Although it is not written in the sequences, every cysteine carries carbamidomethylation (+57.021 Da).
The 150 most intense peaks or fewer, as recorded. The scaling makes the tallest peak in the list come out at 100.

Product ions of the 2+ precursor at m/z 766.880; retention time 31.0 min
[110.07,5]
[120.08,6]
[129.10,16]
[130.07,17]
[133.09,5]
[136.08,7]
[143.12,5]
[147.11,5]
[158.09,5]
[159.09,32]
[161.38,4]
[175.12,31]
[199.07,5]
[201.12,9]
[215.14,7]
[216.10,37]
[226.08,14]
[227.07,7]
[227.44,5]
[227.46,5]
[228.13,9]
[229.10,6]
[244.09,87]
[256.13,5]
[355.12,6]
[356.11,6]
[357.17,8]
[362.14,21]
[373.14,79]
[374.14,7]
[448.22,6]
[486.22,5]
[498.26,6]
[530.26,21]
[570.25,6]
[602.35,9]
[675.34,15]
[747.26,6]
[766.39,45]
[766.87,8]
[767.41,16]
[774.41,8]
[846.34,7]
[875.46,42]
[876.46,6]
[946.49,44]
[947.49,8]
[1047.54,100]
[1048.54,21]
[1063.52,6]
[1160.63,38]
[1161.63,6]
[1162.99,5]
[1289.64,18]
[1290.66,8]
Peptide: NEEITATVNLGTDR
Assignment confidence: 99%
Not ruled out: nothing close
Chemical formula: C62H105N19O26; Matched intensity: 62%; Backbone bonds with an ion: 8 of 13; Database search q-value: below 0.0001; Protein: Outer membrane efflux protein (MXAN_4176, Q1D4S2); Protein's organism: Myxococcus xanthus; Precursor neutral mass: 1531.745 Da
Matched peaks: 158.09 is y1-NH3 | 175.12 is y1 | 201.12 is int. TV | 215.14 is int. IT | 216.10 is a2 | 226.08 is b2-H2O | 227.07 is b2-NH3 | 228.13 is int. NL | 244.09 is b2 | 355.12 is b3-H2O | 356.11 is b3-NH3 | 373.14 is b3 | 374.14 is b3 isotope | 448.22 is y4 | 486.22 is b4 | 570.25 is b5-NH3 | 774.41 is y7 | 875.46 is y8 | 876.46 is y8 isotope | 946.49 is y9 | 947.49 is y9 isotope | 1047.54 is y10 | 1160.63 is y11 | 1161.63 is y11 isotope

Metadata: The sample was taken from Myxococcus xanthus DK 1622. The digestion used trypsin. Instrument used: Q Exactive.